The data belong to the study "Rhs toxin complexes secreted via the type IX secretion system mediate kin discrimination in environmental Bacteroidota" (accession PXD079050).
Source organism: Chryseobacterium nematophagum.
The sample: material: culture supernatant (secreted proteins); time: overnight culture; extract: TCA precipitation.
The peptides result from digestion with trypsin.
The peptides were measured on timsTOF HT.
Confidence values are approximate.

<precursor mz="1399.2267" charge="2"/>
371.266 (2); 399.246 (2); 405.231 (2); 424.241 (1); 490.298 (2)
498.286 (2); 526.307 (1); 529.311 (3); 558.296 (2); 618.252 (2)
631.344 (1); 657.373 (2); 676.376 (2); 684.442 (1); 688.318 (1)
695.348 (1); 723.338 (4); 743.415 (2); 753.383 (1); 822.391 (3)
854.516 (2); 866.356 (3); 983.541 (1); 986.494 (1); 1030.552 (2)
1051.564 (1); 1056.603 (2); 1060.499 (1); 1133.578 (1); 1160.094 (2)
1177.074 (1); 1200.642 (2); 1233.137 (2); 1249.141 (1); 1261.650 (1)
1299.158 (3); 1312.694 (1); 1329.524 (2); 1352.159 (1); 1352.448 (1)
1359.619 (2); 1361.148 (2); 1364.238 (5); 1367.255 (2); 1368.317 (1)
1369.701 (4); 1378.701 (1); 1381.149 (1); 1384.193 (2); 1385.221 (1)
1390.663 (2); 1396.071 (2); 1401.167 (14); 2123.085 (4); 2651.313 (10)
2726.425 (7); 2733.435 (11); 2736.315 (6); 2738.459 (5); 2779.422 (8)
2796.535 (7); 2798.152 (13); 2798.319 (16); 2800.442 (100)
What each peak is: y4 at 526.307 | y7 at 854.516 | y8 at 983.541 | y18 at 2123.085 | y22²⁺ at 1299.158 | b7 at 822.391 | b22²⁺ at 1261.650 | b23 at 2651.313 | b6-H2O at 657.373
ID: VTVVEFM(ox)PNIVPVEDEEISKHLEK
How sure: 0.90
Runners-up: none in contention
Elemental formula: C125H201N29O41S | Theoretical neutral mass: 2796.4255 Da | Share of listed intensity explained: 10% | Bonds covered: 8 of 23 | From protein: Dihydrolipoyl dehydrogenase (lpdA, A0A3M7TG06) | Measured neutral mass: 2796.439 Da